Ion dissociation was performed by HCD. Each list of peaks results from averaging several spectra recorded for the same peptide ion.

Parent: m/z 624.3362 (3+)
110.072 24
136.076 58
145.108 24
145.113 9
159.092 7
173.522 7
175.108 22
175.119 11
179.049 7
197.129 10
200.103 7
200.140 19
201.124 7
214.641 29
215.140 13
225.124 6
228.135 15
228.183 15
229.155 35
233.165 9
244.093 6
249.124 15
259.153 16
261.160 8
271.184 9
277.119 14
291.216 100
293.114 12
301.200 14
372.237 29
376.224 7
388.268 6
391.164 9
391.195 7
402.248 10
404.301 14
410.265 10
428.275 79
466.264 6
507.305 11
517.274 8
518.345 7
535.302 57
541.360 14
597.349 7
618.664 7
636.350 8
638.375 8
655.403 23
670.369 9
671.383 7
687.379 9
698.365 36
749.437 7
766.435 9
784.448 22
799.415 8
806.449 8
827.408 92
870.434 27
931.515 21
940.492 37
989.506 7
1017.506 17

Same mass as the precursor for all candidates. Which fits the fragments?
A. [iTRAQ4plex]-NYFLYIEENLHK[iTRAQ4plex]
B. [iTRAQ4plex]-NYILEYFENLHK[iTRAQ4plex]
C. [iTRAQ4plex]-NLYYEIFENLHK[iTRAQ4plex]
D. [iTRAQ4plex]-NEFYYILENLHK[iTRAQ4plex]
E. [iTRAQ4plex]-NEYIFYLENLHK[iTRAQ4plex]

Candidate C, [iTRAQ4plex]-NLYYEIFENLHK[iTRAQ4plex]. b and y ions with a match: 8 for A, 12 for B, 15 for C, 8 for D and 8 for E.

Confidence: 99%
Annotated peaks: imm. H at 110.072; imm. Y at 136.076; whole tag at 145.108; internal NL-CO at 200.140; y2²⁺ at 214.641; y2²⁺+i at 215.140; internal NL at 228.135; internal IF-CO at 233.165; internal EN at 244.093; internal FE-CO at 249.124; b1 at 259.153; internal IF at 261.160; y3²⁺ at 271.184; internal FE at 277.119; y1 at 291.216; internal YE at 293.114; b2 at 372.237; internal FEN at 391.164; y2-H2O at 410.265; y2 at 428.275; y6²⁺ at 466.264; a3 at 507.305; b3 at 535.302; y3 at 541.360; parent-NH3³⁺ at 618.664; y4-NH3 at 638.375; y4 at 655.403; a4 at 670.369; a4+i at 671.383; b4 at 698.365; y5-H2O at 766.435; y5 at 784.448; a5 at 799.415; b5 at 827.408; y6 at 931.515; b6 at 940.492